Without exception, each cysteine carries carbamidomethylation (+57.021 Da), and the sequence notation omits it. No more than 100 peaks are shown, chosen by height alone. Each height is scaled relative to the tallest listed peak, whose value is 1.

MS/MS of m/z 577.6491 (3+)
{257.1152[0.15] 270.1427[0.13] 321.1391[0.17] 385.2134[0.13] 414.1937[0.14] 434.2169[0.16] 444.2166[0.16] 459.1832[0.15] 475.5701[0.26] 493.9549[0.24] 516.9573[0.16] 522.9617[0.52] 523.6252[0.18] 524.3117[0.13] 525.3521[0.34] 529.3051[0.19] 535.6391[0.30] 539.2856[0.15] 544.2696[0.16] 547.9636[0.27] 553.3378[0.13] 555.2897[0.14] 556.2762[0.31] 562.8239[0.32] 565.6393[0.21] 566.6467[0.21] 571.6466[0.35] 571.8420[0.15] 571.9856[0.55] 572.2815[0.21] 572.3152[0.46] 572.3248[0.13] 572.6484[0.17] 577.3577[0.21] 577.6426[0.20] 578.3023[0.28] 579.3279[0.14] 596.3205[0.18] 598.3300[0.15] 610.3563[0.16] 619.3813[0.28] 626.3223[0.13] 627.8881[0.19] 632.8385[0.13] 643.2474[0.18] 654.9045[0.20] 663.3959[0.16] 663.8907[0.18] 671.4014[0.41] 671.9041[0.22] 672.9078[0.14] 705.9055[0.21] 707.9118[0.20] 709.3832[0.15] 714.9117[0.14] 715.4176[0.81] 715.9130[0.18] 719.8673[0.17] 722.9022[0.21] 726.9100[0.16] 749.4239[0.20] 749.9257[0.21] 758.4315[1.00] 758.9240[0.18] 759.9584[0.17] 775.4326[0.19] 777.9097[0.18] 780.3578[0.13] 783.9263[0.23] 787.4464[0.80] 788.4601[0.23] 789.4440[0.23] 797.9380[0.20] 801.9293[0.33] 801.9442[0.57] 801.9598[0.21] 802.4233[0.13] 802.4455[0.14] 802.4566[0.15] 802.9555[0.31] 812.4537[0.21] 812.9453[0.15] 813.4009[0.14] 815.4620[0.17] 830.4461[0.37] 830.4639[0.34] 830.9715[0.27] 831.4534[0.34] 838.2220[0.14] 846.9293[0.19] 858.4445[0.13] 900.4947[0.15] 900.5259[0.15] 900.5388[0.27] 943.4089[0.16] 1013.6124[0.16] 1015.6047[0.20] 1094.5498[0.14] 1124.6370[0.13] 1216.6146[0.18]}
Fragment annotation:
525.3521: y4
787.4464: y6
900.5259: y7
1013.6124: y8
627.8881: y10++
671.4014: y11++
714.9117: y12++
758.4315: y13++
801.9442: y14++
830.4639: y15++
1124.6370: y9-NH3
562.8239: y9-NH3++
619.3813: y10-NH3++
705.9055: y12-H2O++
749.4239: y13-H2O++
749.9257: y13-NH3++
459.1832: b6-H2O
813.4009: b9-H2O
719.8673: b14-H2O++
783.9263: b15-H2O++
571.6466: prec-H2O+++
571.9856: prec-NH3+++
572.3152: prec-NH3+++ isotope
572.3248: prec-NH3+++ isotope
572.6484: prec-NH3+++ 2nd isotope
671.9041: y11++ isotope
802.4455: y14++ isotope
830.9715: y15++ isotope
ID: AGSSSSLQLLFDHLKK - almost certain
PTMs: none | Molecular formula: C77H127N21O24 | Monoisotopic mass: 1729.9363 Da | Mass error: -6.2 ppm | Explained intensity: 37% | Bond coverage: 10 of 15 | Source protein: HEAT repeat domain-containing protein (NEF87_004949, A0ABY6I1H4) | Residues: 126-141 | Protein's organism: Candidatus Lokiarchaeum

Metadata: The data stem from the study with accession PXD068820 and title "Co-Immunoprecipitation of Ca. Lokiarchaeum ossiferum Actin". Species of origin: Candidatus Lokiarchaeum ossiferum. The study asks which proteins interact with the archaeal actin homologue (Lokiactin) in the Asgard archaeon Candidatus Lokiarchaeum ossiferum, as part of work on actin-dependent protrusion dynamics and crawling motility. Formaldehyde-crosslinked enrichment cultures were lysed, and Lokiactin complexes were immunoprecipitated with an anti-Lokiactin antibody, with IgG beads as the negative control, in replicate pull-downs. The peptides come from proteins digested with trypsin. These spectra were measured on timsTOF HT.